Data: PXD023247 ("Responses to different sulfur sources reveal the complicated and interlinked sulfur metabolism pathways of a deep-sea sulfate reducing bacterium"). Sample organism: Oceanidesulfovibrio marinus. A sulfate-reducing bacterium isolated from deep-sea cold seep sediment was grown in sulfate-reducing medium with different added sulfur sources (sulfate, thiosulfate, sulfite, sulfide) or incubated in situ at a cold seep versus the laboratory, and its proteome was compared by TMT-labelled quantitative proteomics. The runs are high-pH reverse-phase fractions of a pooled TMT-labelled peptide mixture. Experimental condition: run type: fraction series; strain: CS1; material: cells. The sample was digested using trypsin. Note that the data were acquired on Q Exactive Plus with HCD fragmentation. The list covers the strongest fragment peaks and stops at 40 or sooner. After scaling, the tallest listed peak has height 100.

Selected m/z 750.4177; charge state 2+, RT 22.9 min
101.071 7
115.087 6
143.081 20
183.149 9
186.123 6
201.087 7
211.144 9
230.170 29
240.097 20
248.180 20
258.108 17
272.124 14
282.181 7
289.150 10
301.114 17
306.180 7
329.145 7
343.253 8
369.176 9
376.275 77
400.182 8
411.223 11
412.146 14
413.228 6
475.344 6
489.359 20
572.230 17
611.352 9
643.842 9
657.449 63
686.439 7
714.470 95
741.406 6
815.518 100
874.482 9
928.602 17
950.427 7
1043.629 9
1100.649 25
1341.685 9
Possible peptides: {"AAEQGDITGPAIK[TMT6plex]": 0.99}
Formula: C62[13C]4H111N16[15N]O22
Share of listed intensity explained: 78%
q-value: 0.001
Neutral mass: 1498.821 Da
Stretches of unproven order: P10-A11
Annotation:
101.071 Imm-Q
115.087 a2
143.081 b2
201.087 int. AE
230.170 tag ion
240.097 int. EQ-H2O
258.108 int. EQ
272.124 b3
282.181 int. PAI
301.114 int. QGD
329.145 int. AEQ
376.275 y1
400.182 b4
489.359 y2
572.230 b6
657.449 y4
714.470 y5
741.406 precursor-H2O^2+
815.518 y6
928.602 y7
1043.629 y8
1100.649 y9